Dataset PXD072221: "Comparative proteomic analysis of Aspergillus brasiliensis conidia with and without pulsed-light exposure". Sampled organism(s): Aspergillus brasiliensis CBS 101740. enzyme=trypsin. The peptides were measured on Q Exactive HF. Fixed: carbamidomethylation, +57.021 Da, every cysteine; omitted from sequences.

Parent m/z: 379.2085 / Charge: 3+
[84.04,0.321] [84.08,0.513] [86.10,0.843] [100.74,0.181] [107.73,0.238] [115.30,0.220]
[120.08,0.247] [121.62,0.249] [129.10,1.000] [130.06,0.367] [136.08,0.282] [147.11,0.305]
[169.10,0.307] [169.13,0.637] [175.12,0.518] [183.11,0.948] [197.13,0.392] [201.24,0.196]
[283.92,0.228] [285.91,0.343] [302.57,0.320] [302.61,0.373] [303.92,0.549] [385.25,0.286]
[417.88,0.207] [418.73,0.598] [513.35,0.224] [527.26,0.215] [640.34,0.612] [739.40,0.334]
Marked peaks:
147.11: y1 +K
527.26: y4 +NEH
640.34: y5 +L
739.40: y6 +V
418.73: y7++ +P
129.10: y1-H2O
84.04: imm(E-H2O)
84.08: imm(K-NH3)
86.10: imm(L/I)
Rank 1: EVAPVLNEHK
Est. probability: 99%
Alternative assignments: nothing close
Modified residues: none
Calculated monoisotopic mass: 1134.6033 Da
Precursor mass error: +0.3 ppm
Share of listed intensity explained: 39%
From protein: ATP citrate synthase (ASPBRDRAFT_113999, A0A1L9V0K1)
Species: Aspergillus brasiliensis